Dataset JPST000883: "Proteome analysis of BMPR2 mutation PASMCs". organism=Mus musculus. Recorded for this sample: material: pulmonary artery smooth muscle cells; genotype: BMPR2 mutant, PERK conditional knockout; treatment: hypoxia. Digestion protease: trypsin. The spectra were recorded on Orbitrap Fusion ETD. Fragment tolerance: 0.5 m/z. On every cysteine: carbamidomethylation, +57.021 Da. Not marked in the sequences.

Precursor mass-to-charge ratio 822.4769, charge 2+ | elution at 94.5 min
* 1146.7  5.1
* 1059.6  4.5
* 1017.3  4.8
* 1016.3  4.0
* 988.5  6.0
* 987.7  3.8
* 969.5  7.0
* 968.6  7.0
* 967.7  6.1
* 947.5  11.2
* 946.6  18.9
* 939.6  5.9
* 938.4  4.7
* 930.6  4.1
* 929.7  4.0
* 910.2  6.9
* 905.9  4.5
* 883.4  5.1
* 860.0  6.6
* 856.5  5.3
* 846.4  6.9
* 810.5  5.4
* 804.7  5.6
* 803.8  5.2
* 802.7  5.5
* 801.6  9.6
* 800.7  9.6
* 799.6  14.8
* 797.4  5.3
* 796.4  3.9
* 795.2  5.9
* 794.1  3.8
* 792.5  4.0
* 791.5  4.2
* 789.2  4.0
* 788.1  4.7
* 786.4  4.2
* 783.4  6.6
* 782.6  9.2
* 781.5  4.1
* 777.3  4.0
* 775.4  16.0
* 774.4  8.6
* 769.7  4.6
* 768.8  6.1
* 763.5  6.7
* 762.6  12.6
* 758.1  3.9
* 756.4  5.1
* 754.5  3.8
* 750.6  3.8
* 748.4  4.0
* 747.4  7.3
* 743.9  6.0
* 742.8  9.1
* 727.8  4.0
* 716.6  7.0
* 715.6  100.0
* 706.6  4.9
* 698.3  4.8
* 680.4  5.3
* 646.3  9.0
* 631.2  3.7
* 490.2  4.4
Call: TLPDASLFPVLLVMK [0.90]
Modified residues: none; Chemical formula: C78H130N16O20S; Theoretical neutral mass: 1642.9368 Da; Share of listed intensity explained: 37%; Bonds covered: 5 of 14; Species: Mus musculus; Observed mass: 1642.939 Da
Fragment assignments:
* 1146.7  5.1 y10
* 1059.6  4.5 y9
* 1017.3  4.8 ?
* 1016.3  4.0 ?
* 988.5  6.0 ?
* 987.7  3.8 ?
* 969.5  7.0 ?
* 968.6  7.0 ?
* 967.7  6.1 ?
* 947.5  11.2 y8 isotope
* 946.6  18.9 y8
* 939.6  5.9 ?
* 938.4  4.7 ?
* 930.6  4.1 ?
* 929.7  4.0 ?
* 910.2  6.9 ?
* 905.9  4.5 ?
* 883.4  5.1 ?
* 860.0  6.6 ?
* 856.5  5.3 ?
* 846.4  6.9 ?
* 810.5  5.4 ?
* 804.7  5.6 ?
* 803.8  5.2 ?
* 802.7  5.5 ?
* 801.6  9.6 ?
* 800.7  9.6 y7 isotope
* 799.6  14.8 y7
* 797.4  5.3 ?
* 796.4  3.9 ?
* 795.2  5.9 ?
* 794.1  3.8 ?
* 792.5  4.0 ?
* 791.5  4.2 ?
* 789.2  4.0 ?
* 788.1  4.7 ?
* 786.4  4.2 ?
* 783.4  6.6 ?
* 782.6  9.2 y7-NH3
* 781.5  4.1 ?
* 777.3  4.0 ?
* 775.4  16.0 ?
* 774.4  8.6 ?
* 769.7  4.6 ?
* 768.8  6.1 ?
* 763.5  6.7 ?
* 762.6  12.6 ?
* 758.1  3.9 ?
* 756.4  5.1 ?
* 754.5  3.8 ?
* 750.6  3.8 ?
* 748.4  4.0 ?
* 747.4  7.3 ?
* 743.9  6.0 ?
* 742.8  9.1 ?
* 727.8  4.0 ?
* 716.6  7.0 ?
* 715.6  100.0 y13++
* 706.6  4.9 ?
* 698.3  4.8 b7
* 680.4  5.3 b7-H2O
* 646.3  9.0 ?
* 631.2  3.7 ?
* 490.2  4.4 ?